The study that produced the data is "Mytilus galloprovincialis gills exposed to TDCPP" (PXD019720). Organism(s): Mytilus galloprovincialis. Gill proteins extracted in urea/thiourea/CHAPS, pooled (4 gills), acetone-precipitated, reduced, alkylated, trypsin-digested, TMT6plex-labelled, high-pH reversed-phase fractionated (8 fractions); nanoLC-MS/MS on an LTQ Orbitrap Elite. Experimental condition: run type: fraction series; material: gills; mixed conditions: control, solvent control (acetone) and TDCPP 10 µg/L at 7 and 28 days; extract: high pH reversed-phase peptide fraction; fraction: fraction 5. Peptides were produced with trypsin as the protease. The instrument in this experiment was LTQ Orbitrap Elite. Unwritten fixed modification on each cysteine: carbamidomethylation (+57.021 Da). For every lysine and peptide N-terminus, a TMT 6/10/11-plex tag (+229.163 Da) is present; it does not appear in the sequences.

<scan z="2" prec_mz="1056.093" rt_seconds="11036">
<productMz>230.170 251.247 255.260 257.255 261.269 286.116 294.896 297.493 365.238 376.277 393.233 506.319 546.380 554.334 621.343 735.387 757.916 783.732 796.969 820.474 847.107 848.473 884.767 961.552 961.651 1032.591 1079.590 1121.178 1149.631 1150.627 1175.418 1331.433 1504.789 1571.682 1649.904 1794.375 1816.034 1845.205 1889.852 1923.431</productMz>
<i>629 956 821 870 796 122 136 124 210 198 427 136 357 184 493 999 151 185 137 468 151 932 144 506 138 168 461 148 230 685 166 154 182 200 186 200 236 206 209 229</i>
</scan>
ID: YLDNLIAPYTGDGIK
Confidence in the match: 99%
Calculated monoisotopic mass: 2110.1716 Da
Intensity explained: 48%
Cleavages seen: 9 of 14
Taxon: Mytilus galloprovincialis
Peak identities: 376.277: y1 +K, 546.380: y3 +GI, 1079.590: y8, 1150.627: y9 +A, 393.233: b1 +Y, 506.319: b2 +L, 621.343: b3 +D, 735.387: b4 +N, 848.473: b5 +L, 961.552: b6 +I, 1032.591: b7 +A, 365.238: a1, 820.474: a5, 230.170: cleaved tag